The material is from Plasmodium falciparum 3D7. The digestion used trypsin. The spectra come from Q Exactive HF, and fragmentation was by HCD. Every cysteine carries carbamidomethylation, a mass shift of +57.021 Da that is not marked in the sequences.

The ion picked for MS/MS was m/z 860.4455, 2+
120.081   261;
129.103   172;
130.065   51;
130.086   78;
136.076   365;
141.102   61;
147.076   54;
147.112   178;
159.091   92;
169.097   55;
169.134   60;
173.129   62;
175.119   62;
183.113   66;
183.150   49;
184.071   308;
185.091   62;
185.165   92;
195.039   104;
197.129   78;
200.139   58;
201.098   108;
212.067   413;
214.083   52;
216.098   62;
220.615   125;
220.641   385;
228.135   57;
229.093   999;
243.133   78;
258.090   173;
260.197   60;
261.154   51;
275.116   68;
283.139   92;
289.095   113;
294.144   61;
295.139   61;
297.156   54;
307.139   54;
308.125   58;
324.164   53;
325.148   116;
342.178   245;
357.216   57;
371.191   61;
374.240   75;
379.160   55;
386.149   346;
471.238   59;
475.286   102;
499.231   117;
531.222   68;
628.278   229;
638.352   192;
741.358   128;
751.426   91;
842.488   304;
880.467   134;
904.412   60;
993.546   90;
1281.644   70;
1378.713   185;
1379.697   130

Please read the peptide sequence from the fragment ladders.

Precursor record: m/z 860.4455 | charge 2+ | neutral mass 1718.876 Da.

y ladder from the C-terminus, baseline water + proton = 19.018:
y1 147.112: +128.094 = K
y2 260.197: +113.085 = L/I
y3 374.240: +114.043 = N
y4 475.286: +101.046 = T
y5 638.352: +163.066 = Y
y6 751.426: +113.074 = L/I
y7 880.467: +129.041 = E
y8 993.546: +113.079 = L/I
y10 1281.644: +288.098 = a gap consistent with C(+57.02) + Q
y11 1378.713: +97.069 = P
The gap from the last y ion to the whole peptide (MH+) is 341.17, which corresponds to an unassigned stretch

The b ions, taken from the N-terminus, build up from a proton (1.007):
b2 229.093: +228.086 = a gap consistent with M + P, or N + N
b3 342.178: +113.085 = L/I

Together the steps give (228.086 Da)LP(288.098 Da)LELYTNLK, with each open stretch written as its mass. I and L are not distinguished.

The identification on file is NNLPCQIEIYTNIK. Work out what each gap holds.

NN weighs 228.086, for the gap of 228.086.
C[+57.0215]Q weighs 288.089, for the gap of 288.098.
Whole peptide: calculated 1718.866 Da, measured 1718.876.

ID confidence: 0.90
Fragment assignments:
- y1-H2O, 129.103
- y1-NH3, 130.086
- imm Y, 136.076
- y1, 147.112
- internal-NL-CO, 200.139
- a2, 201.098
- b2-NH3, 212.067
- internal-TN, 216.098
- internal-NL, 228.135
- b2, 229.093
- internal-IE, 243.133
- internal-PC, 258.090
- y2, 260.197
- internal-CQ, 289.095
- b3-H2O, 324.164
- b3-NH3, 325.148
- b3, 342.178
- y3-NH3, 357.216
- internal-QIE, 371.191
- y3, 374.240
- internal-YTN, 379.160
- internal-PCQ, 386.149
- y4, 475.286
- internal-LPCQ, 499.231
- internal-CQIE, 531.222
- internal-PCQIE, 628.278
- y5, 638.352
- internal-PCQIEI, 741.358
- y6, 751.426
- y7, 880.467
- y8, 993.546
- y10, 1281.644
- y11, 1378.713